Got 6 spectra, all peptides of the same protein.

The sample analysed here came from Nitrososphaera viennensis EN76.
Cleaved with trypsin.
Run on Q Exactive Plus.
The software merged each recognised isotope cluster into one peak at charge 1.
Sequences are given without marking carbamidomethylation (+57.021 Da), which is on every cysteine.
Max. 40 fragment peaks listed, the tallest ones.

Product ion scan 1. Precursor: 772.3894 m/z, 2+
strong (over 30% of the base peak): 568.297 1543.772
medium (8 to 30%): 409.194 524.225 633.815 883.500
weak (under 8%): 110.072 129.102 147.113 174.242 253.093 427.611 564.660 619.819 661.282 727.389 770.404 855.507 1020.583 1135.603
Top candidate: GRVIENTLHDMMK
How sure: 0.99
Competing matches: none found
Ions assigned: 110.072 (immonium H), 129.102 (y1-H2O+), 147.113 (y1+), 253.093 (HD internal), 409.194 (y3+), 524.225 (y4+), 568.297 (b10++), 633.815 (b11++), 661.282 (y5+), 770.404 (b7+), 855.507 (a8+), 883.500 (b8+), 1135.603 (b10+), 1543.772 (p+)

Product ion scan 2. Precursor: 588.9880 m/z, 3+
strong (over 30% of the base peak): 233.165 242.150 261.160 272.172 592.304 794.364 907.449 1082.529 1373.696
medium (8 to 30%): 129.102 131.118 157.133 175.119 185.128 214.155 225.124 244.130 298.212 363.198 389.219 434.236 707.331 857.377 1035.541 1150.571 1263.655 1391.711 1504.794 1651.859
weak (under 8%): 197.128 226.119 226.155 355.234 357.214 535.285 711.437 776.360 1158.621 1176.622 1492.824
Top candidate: IFLQIDKISDGTASTR
How sure: 0.99
Competing matches: none found
Ions assigned: 175.119 (y1+), 214.155 (LQ-CO internal), 233.165 (a2+), 242.150 (LQ internal), 244.130 (DK internal), 261.160 (b2+), 355.234 (LQI internal), 357.214 (IDK internal), 363.198 (y3+), 389.219 (FLQ internal), 434.236 (y4+), 535.285 (y5+), 592.304 (y6+), 707.331 (y7+), 776.360 (y8-H2O+), 794.364 (y8+), 907.449 (y9+), 1035.541 (y10+), 1150.571 (y11+), 1263.655 (y12+), 1373.696 (y13-H2O+), 1391.711 (y13+), 1504.794 (y14+), 1651.859 (y15+)

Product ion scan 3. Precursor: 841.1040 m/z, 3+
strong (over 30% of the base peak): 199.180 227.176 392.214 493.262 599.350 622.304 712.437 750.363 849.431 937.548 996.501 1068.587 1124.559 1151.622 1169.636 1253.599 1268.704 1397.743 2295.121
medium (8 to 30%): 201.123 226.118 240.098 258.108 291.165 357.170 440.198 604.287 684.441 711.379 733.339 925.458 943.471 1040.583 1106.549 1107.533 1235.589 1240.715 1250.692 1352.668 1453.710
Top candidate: ILSERIPQMTVEQFVQETTGSK
How sure: 0.99
Competing matches: none found
Ions assigned: 199.180 (a2+), 201.123 (LS internal), 226.118 (PQ internal), 227.176 (b2+), 240.098 (EQ-H2O internal), 258.108 (EQ internal), 291.165 (y3+), 392.214 (y4+), 493.262 (y5+), 599.350 (b5+), 622.304 (y6+), 684.441 (a6+), 712.437 (b6+), 733.339 (y7-NH3+), 750.363 (y7+), 849.431 (y8+), 937.548 (b8+), 996.501 (y9+), 1068.587 (b9+), 1106.549 (y10-H2O+), 1107.533 (y10-NH3+), 1124.559 (y10+), 1151.622 (b10-H2O+), 1169.636 (b10+), 1235.589 (y11-H2O+), 1240.715 (a11+), 1250.692 (b11-H2O+), 1253.599 (y11+), 1268.704 (b11+), 1352.668 (y12+), 1397.743 (b12+), 1453.710 (y13+), 2295.121 (y20+)

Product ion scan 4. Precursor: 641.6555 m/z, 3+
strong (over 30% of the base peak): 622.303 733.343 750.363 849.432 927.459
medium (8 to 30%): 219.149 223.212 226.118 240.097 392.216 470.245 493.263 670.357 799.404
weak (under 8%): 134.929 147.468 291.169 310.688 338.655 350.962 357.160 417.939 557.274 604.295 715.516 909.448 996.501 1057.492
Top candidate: IPQMTVEQFVQETTGSK
How sure: 0.99
Competing matches: none found
Ions assigned: 226.118 (PQ internal), 291.169 (y3+), 357.160 (PQM internal), 392.216 (y4+), 470.245 (b4+), 493.263 (y5+), 557.274 (PQMTV internal), 604.295 (y6-H2O+), 622.303 (y6+), 670.357 (b6+), 733.343 (y7-NH3+), 750.363 (y7+), 799.404 (b7+), 849.432 (y8+), 909.448 (b8-H2O+), 927.459 (b8+), 996.501 (y9+), 1057.492 (b9-NH3+)

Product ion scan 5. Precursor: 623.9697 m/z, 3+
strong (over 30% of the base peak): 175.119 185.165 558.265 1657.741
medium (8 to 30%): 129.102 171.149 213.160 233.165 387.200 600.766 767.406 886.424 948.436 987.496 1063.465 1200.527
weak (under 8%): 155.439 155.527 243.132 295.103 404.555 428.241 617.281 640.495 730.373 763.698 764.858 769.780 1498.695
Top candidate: VIENTLHDMMKGNPDR
How sure: 0.99
Competing matches: none found
Ions assigned: 175.119 (y1+), 185.165 (a2+), 213.160 (b2+), 243.132 (IE internal), 387.200 (y3+), 558.265 (y5+), 600.766 (y10++), 764.858 (y13++), 948.436 (y8+), 1063.465 (y9+), 1200.527 (y10+), 1657.741 (y14+)

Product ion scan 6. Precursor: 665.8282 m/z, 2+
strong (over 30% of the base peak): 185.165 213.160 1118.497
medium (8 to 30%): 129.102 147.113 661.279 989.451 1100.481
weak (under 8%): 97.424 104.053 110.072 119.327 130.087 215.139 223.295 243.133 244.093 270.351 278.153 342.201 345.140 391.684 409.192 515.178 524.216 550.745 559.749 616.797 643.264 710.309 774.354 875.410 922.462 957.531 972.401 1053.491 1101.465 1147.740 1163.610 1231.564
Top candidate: VIENTLHDMMK
How sure: 0.99
Competing matches: none found
Ions assigned: 104.053 (immonium M), 110.072 (immonium H), 129.102 (y1-H2O+), 130.087 (y1-NH3+), 147.113 (y1+), 185.165 (a2+), 213.160 (b2+), 215.139 (TL internal), 243.133 (IE internal), 244.093 (EN internal), 278.153 (y2+), 342.201 (b3+), 345.140 (ENT internal), 409.192 (y3+), 524.216 (y4+), 550.745 (y9-H2O++), 559.749 (y9++), 643.264 (y5-H2O+), 661.279 (y5+), 774.354 (y6+), 875.410 (y7+), 922.462 (b8+), 989.451 (y8+), 1053.491 (b9+), 1100.481 (y9-H2O+), 1101.465 (y9-NH3+), 1118.497 (y9+), 1231.564 (y10+)

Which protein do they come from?
30S ribosomal protein S3ae (rps3ae, A0A060HH27).

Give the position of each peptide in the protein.
GRVIENTLHDMMK (48-60), VIENTLHDMMK (50-60), VIENTLHDMMKGNPDR (50-65), IFLQIDKISDGTASTR (74-89), ILSERIPQMTVEQFVQETTGSK (152-173), IPQMTVEQFVQETTGSK (157-173).

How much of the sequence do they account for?
They account for 56 of the protein's 234 residues (24%).